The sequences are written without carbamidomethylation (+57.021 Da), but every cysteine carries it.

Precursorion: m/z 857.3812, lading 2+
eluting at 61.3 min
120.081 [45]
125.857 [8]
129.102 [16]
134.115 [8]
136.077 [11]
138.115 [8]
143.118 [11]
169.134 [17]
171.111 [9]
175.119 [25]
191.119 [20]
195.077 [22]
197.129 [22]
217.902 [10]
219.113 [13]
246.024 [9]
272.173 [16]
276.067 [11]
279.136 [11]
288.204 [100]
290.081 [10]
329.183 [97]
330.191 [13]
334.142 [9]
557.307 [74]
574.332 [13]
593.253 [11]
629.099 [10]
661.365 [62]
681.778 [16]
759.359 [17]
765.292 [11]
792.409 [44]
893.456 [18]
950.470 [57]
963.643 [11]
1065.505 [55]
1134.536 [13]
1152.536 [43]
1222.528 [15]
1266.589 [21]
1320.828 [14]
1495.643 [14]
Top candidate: AFDNNSDGTMSSAQLR
Reliability: near certain
Not ruled out: nothing close
Molecular formula: C68H108N22O28S
Theoretical neutral mass: 1712.7424 Da
Explained intensity: 60%
Bond coverage: 12 of 15
Organism: Nematostella vectensis
Peaks accounted for: 120.081 = imm. F, 175.119 = y1, 191.119 = a2, 219.113 = b2, 288.204 = y2, 334.142 = b3, 557.307 = y5-NH3, 574.332 = y5, 661.365 = y6, 792.409 = y7, 893.456 = y8, 950.470 = y9, 1065.505 = y10, 1134.536 = y11-H2O, 1152.536 = y11, 1266.589 = y12, 1495.643 = y14

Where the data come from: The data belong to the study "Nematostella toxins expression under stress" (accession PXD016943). The sample is from Nematostella vectensis. Sample details: material: whole polyps (3 females pooled); strain: North Carolina population; treatment: control (20 °C, normal conditions). enzyme=trypsin. Fragmentation by HCD; spectra measured on Q Exactive.